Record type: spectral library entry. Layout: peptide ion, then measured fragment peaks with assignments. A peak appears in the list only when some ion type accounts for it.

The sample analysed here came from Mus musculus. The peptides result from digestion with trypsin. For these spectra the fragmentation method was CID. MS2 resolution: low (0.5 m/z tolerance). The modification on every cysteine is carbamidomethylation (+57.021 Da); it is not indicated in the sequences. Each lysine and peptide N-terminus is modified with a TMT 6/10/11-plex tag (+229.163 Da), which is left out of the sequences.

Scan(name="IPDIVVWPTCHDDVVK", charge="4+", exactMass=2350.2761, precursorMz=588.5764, mz=np.array([238.14, 376.12, 384.25, 433.89, 475.15, 495.95, 528.79, 575.28, 650.15, 668.08, 743.18, 793.37, 866.28, 889.25, 939.30]), h=np.array([7, 54, 18, 76, 20, 53, 24, 10, 100, 18, 67, 25, 32, 5, 21]), ann=["y2++", "y1", "b5++", "y9+++", "y2", "y10+++", "y11+++", "b8++", "y9++", "b4", "y10++", "y11++", "b6", "b13++", "b14++"])
Posterior probability: 99%

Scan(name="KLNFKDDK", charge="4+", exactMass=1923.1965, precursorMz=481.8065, mz=np.array([294.29, 376.30, 377.33, 477.65, 491.29, 492.11, 517.14, 556.00, 613.15, 669.59]), h=np.array([13, 40, 7, 40, 18, 4, 100, 18, 13, 19]), ann=["b1++", "y1", "y1 isotope", "precursor-H2O++++", "y2", "y2 isotope", "b7+++", "y5++", "y6++", "y7++"])
Posterior probability: 98%